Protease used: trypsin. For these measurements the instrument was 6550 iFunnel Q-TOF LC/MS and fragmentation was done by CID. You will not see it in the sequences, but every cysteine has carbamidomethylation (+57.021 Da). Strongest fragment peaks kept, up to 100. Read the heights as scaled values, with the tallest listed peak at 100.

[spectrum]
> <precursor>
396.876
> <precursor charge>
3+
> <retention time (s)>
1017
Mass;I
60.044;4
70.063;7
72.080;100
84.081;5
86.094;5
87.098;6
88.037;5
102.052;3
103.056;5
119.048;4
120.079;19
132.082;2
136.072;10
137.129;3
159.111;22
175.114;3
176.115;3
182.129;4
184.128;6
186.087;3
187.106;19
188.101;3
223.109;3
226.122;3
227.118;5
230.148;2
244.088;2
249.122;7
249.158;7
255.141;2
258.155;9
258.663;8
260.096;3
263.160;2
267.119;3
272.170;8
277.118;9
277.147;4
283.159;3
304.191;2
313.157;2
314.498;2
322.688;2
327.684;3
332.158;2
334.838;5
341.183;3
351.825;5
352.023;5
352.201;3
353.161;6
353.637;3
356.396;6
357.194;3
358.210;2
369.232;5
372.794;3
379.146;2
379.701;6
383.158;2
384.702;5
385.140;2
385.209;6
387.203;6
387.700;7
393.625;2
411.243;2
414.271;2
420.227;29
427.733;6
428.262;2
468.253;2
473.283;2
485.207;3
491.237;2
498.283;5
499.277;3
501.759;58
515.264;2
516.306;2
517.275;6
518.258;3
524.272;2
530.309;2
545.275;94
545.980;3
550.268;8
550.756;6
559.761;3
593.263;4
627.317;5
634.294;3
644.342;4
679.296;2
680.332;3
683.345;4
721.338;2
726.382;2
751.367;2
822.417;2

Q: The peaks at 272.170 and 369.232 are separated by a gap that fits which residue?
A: The gap is 97.062, which matches proline (P), residue mass 97.053.

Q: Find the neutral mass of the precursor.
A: 1187.606 Da; that is (m/z − 1.00728) times 3.

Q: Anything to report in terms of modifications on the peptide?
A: Modifications to report: none.

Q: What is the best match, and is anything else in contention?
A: VSYANERPPR
Reliability: 0.99

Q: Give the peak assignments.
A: imm S at 60.044, imm P at 70.063, imm V at 72.080, a2+ at 159.111, int. AN at 186.087, b2+ at 187.106, y2-NH3+ at 255.141, y2+ at 272.170, y5++ at 327.684, b3-H2O+ at 332.158, y3-NH3+ at 352.201, y3+ at 369.232, y6++ at 384.702, y7++ at 420.227, y8++ at 501.759, y9++ at 545.275, y7-NH3+ at 822.417

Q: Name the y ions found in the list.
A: y2, y3, y5, y6, y7, y8 and y9.

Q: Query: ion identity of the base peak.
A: At m/z 72.080 the ion is imm V, which denotes the immonium ion of valine.

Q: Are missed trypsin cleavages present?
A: Zero.